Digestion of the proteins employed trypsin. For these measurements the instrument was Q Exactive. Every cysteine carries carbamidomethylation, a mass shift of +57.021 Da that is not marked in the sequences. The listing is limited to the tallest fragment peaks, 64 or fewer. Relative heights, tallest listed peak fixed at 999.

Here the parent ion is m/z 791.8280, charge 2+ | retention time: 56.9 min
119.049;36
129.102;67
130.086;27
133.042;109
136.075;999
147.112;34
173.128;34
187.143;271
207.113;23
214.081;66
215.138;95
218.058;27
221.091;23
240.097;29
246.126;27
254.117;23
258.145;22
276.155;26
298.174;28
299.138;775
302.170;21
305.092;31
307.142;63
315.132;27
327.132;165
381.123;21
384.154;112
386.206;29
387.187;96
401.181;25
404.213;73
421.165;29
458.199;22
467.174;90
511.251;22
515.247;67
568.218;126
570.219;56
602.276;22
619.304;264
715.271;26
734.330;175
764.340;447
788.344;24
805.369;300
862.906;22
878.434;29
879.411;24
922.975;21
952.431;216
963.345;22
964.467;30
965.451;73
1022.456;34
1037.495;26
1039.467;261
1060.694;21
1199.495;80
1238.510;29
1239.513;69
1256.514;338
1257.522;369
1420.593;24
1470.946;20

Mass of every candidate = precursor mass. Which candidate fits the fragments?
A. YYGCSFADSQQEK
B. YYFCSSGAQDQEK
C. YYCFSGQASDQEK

Option A. b and y ions with a match: 12 for A, 5 for B and 6 for C.

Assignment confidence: 99%
Matched peaks: 129.102 [y1-H2O], 130.086 [y1-NH3], 133.042 [Imm-C(cam)], 136.075 [Imm-Y], 147.112 [y1], 218.058 [GC internal], 221.091 [YG internal], 258.145 [y2-H2O], 276.155 [y2], 299.138 [a2], 305.092 [GCS internal], 327.132 [b2], 381.123 [YGC internal], 384.154 [b3], 386.206 [y3-H2O], 387.187 [y3-NH3], 404.213 [y3], 515.247 [y4-NH3], 602.276 [y5-NH3], 619.304 [y5], 734.330 [y6], 788.344 [y7-NH3], 805.369 [y7], 952.431 [y8], 1039.467 [y9], 1199.495 [y10], 1238.510 [y11-H2O], 1256.514 [y11], 1257.522 [y11 isotope]